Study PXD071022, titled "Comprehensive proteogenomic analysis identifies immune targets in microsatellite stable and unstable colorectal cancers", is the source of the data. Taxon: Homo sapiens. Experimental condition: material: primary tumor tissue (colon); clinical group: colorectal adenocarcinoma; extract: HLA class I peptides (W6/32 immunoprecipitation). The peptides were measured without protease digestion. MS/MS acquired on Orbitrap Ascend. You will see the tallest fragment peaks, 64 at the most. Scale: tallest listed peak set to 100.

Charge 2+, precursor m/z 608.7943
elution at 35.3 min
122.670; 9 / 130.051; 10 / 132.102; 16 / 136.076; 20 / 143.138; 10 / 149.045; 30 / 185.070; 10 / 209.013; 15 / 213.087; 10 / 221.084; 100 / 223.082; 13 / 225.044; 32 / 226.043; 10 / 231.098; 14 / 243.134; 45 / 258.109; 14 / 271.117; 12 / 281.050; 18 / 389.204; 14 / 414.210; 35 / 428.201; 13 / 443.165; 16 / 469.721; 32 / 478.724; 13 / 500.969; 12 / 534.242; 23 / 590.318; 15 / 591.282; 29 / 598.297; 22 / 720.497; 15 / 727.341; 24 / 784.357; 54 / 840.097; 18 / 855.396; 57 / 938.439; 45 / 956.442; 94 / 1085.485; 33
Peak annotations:
132.10  y1 +L
414.21  b3 +REQ
598.30  b5 +PS
727.34  b6 +E
784.36  b7 +G
855.40  b8 +A
428.20  b8++
956.44  b9 +T
478.72  b9++
1085.49  b10 +E
243.13  y2-H2O
938.44  b9-H2O
469.72  b9-H2O++
534.24  b10-H2O++
213.09  int TE-H2O
231.10  int TE
258.11  int EQ
Peptide: REQPSEGATEL 99%
PTMs: none
Formula: C49H81N15O21
Calculated mass: 1215.5731 Da
Error: +0.7 ppm
Share of listed intensity explained: 57%
Backbone bonds with an ion: 7 of 10
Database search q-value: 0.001
From protein: Ras-responsive element-binding protein 1 (RREB1, Q92766)
Residues: 1292-1302
Precursor neutral mass: 1215.574 Da